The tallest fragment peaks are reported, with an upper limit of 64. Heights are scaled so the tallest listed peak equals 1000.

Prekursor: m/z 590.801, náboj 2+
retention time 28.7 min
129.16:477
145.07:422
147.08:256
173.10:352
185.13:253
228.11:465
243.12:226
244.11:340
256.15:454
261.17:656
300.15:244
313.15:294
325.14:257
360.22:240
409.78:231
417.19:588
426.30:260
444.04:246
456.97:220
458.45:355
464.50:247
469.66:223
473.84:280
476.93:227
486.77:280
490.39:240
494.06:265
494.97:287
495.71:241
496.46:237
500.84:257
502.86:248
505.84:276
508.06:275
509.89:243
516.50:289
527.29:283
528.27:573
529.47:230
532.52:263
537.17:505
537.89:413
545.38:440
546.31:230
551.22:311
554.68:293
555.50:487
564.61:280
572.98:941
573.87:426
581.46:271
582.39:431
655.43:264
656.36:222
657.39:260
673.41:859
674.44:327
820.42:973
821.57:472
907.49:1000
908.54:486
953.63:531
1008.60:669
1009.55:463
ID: ATTSFQQGVNK, high
Explained intensity: 42%; Backbone bonds with an ion: 10 of 10; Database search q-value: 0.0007; Order not shown by the fragments: none
Assigned peaks:
129.16:477 [y1-H2O]
145.07:422 [a2]
147.08:256 [y1]
173.10:352 [b2]
185.13:253 [?]
228.11:465 [?]
243.12:226 [y2-H2O]
244.11:340 [?]
256.15:454 [b3-H2O]
261.17:656 [y2]
300.15:244 [?]
313.15:294 [?]
325.14:257 [?]
360.22:240 [y3]
409.78:231 [?]
417.19:588 [y4]
426.30:260 [?]
444.04:246 [?]
456.97:220 [?]
458.45:355 [?]
464.50:247 [?]
469.66:223 [?]
473.84:280 [?]
476.93:227 [?]
486.77:280 [?]
490.39:240 [?]
494.06:265 [?]
494.97:287 [?]
495.71:241 [?]
496.46:237 [?]
500.84:257 [?]
502.86:248 [?]
505.84:276 [?]
508.06:275 [?]
509.89:243 [?]
516.50:289 [?]
527.29:283 [y5-H2O]
528.27:573 [?]
529.47:230 [?]
532.52:263 [?]
537.17:505 [?]
537.89:413 [?]
545.38:440 [y5]
546.31:230 [?]
551.22:311 [?]
554.68:293 [?]
555.50:487 [y10++]
564.61:280 [?]
572.98:941 [?]
573.87:426 [?]
581.46:271 [?]
582.39:431 [?]
655.43:264 [?]
656.36:222 [?]
657.39:260 [?]
673.41:859 [y6]
674.44:327 [y6 isotope]
820.42:973 [y7]
821.57:472 [y7 isotope]
907.49:1000 [y8]
908.54:486 [y8 isotope]
953.63:531 [?]
1008.60:669 [y9]
1009.55:463 [y9 isotope]

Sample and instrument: Digested with trypsin. These are HCD spectra acquired on Orbitrap Fusion. Low-resolution MS/MS; allow 0.5 m/z on fragment masses.